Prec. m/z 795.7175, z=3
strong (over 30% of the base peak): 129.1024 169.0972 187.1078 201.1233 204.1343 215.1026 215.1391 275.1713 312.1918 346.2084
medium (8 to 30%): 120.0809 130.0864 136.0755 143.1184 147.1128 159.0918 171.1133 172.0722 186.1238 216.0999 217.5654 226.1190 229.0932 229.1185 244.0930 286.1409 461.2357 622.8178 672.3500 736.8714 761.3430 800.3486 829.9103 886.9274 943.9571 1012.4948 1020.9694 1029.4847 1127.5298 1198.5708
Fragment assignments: 147.1128 = y1+, 204.1343 = y2+, 275.1713 = y3+, 346.2084 = y4+, 461.2357 = y5+, 761.3430 = y8+, 622.8178 = y12++, 672.3500 = y13++, 736.8714 = y14++, 829.9103 = y15++, 886.9274 = y16++, 943.9571 = y17++, 1029.4847 = y19++, 215.1026 = b2+, 129.1024 = y1-H2O+, 130.0864 = y1-NH3+, 186.1238 = y2-H2O+, 1020.9694 = y19-NH3++, 187.1078 = a2+, 143.1184 = internal IG-CO, 171.1133 = internal IG, 172.0722 = internal GN, 201.1233 = internal DI-CO, 216.0999 = internal NE-CO, 229.0932 = internal NN, 229.1185 = internal DI, 244.0930 = internal NE, 286.1409 = internal DIG, 159.0918 = Imm-W
Peptide candidates:
* VDIGNNNWEVVREVGNEDAAGK (near certain, 99%)
Chemical formula: C100H157N31O37 | Theoretical neutral mass: 2384.1357 Da | Precursor mass error: -2.1 ppm | Intensity explained: 73% | Cleavages seen: 14 of 21 | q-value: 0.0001 | From protein: Uncharacterized protein (AA0117_g2692, A0A177DSR9) | Location: 158-179 | Cleavage: one end was not made by the enzyme | Order not shown by the fragments: V1-D2, G4-N5, V11-V14, G15-E17

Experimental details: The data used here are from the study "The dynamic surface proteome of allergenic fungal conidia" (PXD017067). The enzyme used for digestion was trypsin. Mass spectrometer used: Q Exactive.